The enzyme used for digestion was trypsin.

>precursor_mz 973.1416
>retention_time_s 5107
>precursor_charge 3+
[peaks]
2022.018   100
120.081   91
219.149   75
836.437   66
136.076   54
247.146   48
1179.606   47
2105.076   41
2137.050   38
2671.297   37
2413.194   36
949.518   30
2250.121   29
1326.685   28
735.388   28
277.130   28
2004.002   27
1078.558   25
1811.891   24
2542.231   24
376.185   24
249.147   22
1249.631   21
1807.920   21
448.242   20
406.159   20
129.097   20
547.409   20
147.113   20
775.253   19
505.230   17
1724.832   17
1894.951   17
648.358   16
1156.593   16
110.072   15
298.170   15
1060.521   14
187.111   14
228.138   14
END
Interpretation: VFEEYLDPISHNFFTEITSSISDVK, probability 0.99
Chemical formula: C134H197N29O44
Share of listed intensity explained: 78%
Cleavages seen: 17 of 24
Order not shown by the fragments: V1-F2, P8-I9, H11-F13, S20-I21, S22-V24
Marked peaks:
Imm-H	110.072
Imm-F	120.081
Imm-Y	136.076
y1	147.113
a2	219.149
b2	247.146
b3	376.185
internal FEE	406.159
y4	448.242
b4	505.230
y6	648.358
y7	735.388
y8	836.437
y9	949.518
y19-NH3(2+)	1060.521
y10	1078.558
y11	1179.606
y12	1326.685
y15	1724.832
y16	1811.891
y18-H2O	2004.002
y18	2022.018
y19	2137.050
y20	2250.121
y21	2413.194
y22	2542.231
y23	2671.297